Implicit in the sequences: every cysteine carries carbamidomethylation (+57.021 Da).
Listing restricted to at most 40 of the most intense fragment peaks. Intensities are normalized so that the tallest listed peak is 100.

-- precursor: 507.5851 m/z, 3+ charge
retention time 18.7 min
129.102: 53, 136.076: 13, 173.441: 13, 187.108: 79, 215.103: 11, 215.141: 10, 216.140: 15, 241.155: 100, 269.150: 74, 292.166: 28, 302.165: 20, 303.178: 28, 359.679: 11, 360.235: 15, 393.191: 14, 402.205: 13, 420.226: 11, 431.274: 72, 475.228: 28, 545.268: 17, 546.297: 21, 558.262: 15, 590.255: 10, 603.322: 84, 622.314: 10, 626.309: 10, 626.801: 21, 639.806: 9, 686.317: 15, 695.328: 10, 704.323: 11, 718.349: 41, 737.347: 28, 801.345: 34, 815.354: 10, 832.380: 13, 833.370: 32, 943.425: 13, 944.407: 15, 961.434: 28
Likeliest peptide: LEYK[Formyl]QNNGDAGRK
Chance of being right: 65%
Other contenders: [Formyl]-LEYKQNNGDAGRK 15%; other 20%
The fragments leave the site open.
Observed mass: 1519.733 Da
Ions assigned, assuming the first:
ion	m/z
y1-H2O	129.10
Y immonium	136.08
a2	215.14
y4++	216.14
y6++	302.17
y3	360.24
y4	431.27
b4-NH3	545.27
y5	546.30
y6	603.32
y11++	639.81
y12-H2O++	695.33

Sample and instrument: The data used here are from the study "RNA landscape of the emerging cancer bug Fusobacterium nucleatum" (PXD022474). The sample originates from Fusobacterium nucleatum subsp. nucleatum ATCC 23726. Recorded for this sample: strain: ATCC 23726. enzyme=trypsin. Fragmentation was carried out by HCD, with Orbitrap Fusion as the instrument.